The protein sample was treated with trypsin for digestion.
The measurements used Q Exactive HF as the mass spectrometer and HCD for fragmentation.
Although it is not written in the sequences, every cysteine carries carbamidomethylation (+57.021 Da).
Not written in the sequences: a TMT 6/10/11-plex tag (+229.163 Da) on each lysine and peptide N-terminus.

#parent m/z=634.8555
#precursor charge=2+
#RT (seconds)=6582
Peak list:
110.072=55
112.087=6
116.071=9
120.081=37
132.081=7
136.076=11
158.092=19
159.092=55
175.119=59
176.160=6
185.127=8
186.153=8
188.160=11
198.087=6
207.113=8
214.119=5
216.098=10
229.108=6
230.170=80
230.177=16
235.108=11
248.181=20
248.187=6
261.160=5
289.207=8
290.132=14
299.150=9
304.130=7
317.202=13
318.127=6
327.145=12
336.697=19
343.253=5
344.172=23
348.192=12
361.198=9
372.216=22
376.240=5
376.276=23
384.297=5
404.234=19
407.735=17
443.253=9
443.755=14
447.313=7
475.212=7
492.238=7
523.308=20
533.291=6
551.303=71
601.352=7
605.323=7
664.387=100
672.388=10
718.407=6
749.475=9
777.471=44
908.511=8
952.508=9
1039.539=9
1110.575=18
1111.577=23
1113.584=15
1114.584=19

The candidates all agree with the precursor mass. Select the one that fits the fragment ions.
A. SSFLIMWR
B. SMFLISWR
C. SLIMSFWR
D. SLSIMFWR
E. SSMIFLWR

The peptide is SSFLIMWR (A).

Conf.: 0.99
Assignments: 175.119 y1, 361.198 y2, 492.238 y3, 605.323 y4, 718.407 y5, 952.508 y7, 317.202 b1, 404.234 b2, 551.303 b3, 664.387 b4, 777.471 b5, 908.511 b6, 158.092 y1-NH3, 344.172 y2-NH3, 475.212 y3-NH3, 533.291 b3-H2O, 289.207 a1, 376.240 a2, 523.308 a3, 749.475 a5, 207.113 internal SF-CO, 235.108 internal SF, 261.160 internal FL, 290.132 internal MW-CO, 318.127 internal MW, 348.192 internal SFL, 112.087 imm(R-NH3), 120.081 imm(F), 159.092 imm(W), 230.170 intact tag